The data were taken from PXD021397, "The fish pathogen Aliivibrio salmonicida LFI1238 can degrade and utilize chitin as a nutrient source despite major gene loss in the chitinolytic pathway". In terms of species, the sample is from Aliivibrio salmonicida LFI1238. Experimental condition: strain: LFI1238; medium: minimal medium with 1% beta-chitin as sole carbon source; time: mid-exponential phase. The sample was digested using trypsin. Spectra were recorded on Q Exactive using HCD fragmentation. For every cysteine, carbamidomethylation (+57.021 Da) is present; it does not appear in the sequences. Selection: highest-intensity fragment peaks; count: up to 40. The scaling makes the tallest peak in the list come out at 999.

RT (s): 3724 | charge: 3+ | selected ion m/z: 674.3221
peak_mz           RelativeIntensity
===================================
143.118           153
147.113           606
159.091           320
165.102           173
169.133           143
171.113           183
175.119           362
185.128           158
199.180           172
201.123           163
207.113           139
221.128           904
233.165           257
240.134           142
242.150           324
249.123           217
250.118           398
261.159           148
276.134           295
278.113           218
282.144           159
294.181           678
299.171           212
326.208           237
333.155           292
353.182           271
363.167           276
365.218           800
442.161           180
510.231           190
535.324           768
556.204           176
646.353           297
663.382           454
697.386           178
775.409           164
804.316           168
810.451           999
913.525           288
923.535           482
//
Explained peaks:
* 147.11 = y1 +K
* 294.18 = y2 +F
* 365.22 = y3 +A
* 535.32 = y5 +GI
* 663.38 = y6 +Q
* 810.45 = y7 +F
* 923.54 = y8 +L
* 249.12 = b2 +TF
* 363.17 = b3 +N
* 804.32 = b6 +YYD
* 646.35 = y6-17
* 221.13 = a2
* 143.12 = internal GI-28
* 171.11 = internal GI
* 185.13 = internal IA
* 233.17 = internal LF-28
* 242.15 = internal GIA
* 250.12 = internal NY-28
* 261.16 = internal LF
* 276.13 = internal FQ
* 278.11 = internal NY
* 299.17 = internal QGI
* 333.16 = internal FQG
* 442.16 = internal YYD
* 556.20 = internal NYYD
Rank 1: TFNYYDYMLFQGIAFK - 0.99
Modifications: none
Molecular formula: C99H133N19O25S
Mass error: +0.2 ppm
Bonds covered: 10 of 15
Protein: Fatty acid metabolism regulator protein (fadR, B6EIG4)
Residues: 181-196
Precursor neutral mass: 2019.944 Da